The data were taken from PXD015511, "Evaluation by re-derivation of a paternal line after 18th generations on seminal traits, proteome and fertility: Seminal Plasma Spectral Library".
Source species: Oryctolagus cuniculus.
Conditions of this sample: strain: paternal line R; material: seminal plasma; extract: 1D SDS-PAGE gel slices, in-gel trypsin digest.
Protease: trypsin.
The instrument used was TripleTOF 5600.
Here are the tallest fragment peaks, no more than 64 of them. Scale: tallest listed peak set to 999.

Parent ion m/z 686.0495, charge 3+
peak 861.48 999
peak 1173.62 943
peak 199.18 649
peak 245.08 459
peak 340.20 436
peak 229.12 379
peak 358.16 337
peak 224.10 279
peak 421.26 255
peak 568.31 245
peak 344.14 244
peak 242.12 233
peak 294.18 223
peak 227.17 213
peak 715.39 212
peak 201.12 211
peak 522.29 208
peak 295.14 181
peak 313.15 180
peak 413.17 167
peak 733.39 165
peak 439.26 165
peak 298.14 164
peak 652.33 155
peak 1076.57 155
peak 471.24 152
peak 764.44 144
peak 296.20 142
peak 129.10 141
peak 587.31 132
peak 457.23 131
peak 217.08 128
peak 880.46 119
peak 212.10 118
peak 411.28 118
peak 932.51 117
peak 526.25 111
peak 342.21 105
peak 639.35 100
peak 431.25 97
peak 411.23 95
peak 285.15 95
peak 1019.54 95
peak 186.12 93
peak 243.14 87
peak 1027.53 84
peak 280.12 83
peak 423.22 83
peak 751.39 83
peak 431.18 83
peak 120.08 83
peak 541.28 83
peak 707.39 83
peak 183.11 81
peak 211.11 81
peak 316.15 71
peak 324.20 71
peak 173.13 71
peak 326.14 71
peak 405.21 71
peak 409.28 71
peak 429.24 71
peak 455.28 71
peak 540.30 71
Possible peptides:
1. LILDEVSLPGSAPGGKVEFK, probability 99%
PTMs: none | Elemental formula: C94H154N22O29 | Share of listed intensity explained: 50% | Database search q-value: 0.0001 | Protein's organism: Oryctolagus cuniculus | Order taken from the database: L3-D4, E5-L8, G14-K16, F19-K20
Assignments:
120.08 → immonium F
129.10 → y1-H2O
199.18 → a2
227.17 → b2
243.14 → int GGK
294.18 → y2
313.15 → int PGSA
340.20 → int PGGK
344.14 → int DEV
405.21 → y3-H2O
423.22 → y3
431.18 → int DEVS
431.25 → y8^2+
455.28 → b4
471.24 → int ILDE
522.29 → y4
568.31 → int PGGKVE
587.31 → y12^2+
764.44 → y7
861.48 → y8
932.51 → y9
1019.54 → y10
1076.57 → y11
1173.62 → y12